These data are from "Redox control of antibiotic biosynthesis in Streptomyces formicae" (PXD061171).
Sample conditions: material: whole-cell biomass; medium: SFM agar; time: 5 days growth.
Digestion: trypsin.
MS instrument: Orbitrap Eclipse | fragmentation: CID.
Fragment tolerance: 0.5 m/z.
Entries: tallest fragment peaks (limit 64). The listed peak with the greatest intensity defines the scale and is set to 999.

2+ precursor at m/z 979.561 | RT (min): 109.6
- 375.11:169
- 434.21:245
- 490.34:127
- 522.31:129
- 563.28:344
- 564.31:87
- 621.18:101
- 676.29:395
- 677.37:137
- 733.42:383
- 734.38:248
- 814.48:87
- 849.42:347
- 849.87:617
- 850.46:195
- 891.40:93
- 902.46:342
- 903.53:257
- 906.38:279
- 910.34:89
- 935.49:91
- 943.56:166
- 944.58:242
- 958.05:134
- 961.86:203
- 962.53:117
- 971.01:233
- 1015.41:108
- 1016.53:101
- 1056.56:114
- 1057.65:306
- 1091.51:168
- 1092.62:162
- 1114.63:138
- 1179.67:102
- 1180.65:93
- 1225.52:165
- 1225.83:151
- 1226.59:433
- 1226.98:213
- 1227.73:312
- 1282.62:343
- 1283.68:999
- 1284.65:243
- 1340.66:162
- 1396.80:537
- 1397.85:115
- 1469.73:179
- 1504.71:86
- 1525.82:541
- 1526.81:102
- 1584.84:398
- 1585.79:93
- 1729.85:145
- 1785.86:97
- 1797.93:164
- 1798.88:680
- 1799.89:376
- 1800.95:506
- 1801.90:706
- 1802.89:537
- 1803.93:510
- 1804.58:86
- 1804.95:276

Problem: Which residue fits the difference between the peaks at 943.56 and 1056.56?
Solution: Taking the difference yields 113.00, in agreement with leucine or isoleucine (L/I), residue mass 113.08.

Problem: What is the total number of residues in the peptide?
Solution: Length: 15 residues.

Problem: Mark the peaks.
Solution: {"y3": 375.11, "y4": 490.34, "y8": 902.46, "y9": 1015.41, "y11": 1225.52, "y12": 1282.62, "b1": 434.21, "b2": 563.28, "b3": 676.29, "b4": 733.42, "b6": 943.56, "b7": 1056.56, "b9": 1226.59, "b2 iso1": 564.31, "b3 iso1": 677.37}

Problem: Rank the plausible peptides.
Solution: [TMTpro]-EELGPLLGIIEDTVR
Est. probability: 0.99
Alternatives: none